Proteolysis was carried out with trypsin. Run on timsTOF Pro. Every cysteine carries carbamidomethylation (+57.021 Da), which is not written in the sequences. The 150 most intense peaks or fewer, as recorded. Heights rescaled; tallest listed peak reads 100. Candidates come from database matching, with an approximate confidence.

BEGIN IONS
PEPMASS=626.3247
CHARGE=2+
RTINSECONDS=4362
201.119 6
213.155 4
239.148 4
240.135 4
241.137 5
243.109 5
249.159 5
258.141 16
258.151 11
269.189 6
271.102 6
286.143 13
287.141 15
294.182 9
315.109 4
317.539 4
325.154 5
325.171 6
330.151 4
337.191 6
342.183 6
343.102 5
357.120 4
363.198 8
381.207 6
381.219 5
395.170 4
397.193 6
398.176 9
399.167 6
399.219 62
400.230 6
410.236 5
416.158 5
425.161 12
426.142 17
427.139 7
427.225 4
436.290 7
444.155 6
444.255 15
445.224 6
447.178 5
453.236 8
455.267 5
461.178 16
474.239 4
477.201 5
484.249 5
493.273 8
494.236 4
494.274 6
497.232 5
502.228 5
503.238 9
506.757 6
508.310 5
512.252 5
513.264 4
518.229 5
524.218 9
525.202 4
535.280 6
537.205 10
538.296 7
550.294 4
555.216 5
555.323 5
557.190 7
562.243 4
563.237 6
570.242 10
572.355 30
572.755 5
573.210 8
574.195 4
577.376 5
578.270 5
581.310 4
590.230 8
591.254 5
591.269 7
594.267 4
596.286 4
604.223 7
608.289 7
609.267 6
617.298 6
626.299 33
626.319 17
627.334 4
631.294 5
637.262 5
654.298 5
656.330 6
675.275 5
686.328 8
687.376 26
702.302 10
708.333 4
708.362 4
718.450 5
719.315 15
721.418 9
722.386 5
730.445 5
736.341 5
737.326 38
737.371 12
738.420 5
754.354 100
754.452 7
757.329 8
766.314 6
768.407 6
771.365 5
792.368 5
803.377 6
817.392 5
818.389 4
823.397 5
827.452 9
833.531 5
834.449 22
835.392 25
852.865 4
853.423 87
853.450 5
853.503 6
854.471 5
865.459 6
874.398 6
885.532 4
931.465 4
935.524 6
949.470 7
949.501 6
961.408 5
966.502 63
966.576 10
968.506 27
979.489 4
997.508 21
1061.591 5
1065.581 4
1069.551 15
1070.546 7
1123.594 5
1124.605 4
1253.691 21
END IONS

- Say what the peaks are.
  - a3, 258.141
- b3, 286.143
- y2, 294.182
- y3-H2O, 363.198
- y3, 381.207
- b4, 399.219
- internal QNMS, 461.178
- y4-H2O, 494.236
- y4, 512.252
- y5-H2O, 608.289
- y5-NH3, 609.267
- prec²⁺, 626.319
- b7-H2O, 722.386
- y6-H2O, 736.341
- y6-NH3, 737.326
- y6, 754.354
- y7, 853.423
- y8-NH3, 949.470
- y8, 966.502
- y9, 1065.581

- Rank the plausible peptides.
  [+42.0106]-SGVLVQNMSFK
How sure: 99%
Other contenders: none close

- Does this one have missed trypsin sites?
  No site was missed.

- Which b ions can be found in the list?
  b3 and b4.

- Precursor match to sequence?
  Against the calculated m/z of 626.3237, the error is +1.5 ppm.

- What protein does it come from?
  Galectin (A0A8C1QLD6, Cyprinus carpio), residues 33 to 43 (other genes whose proteins hold it: 5).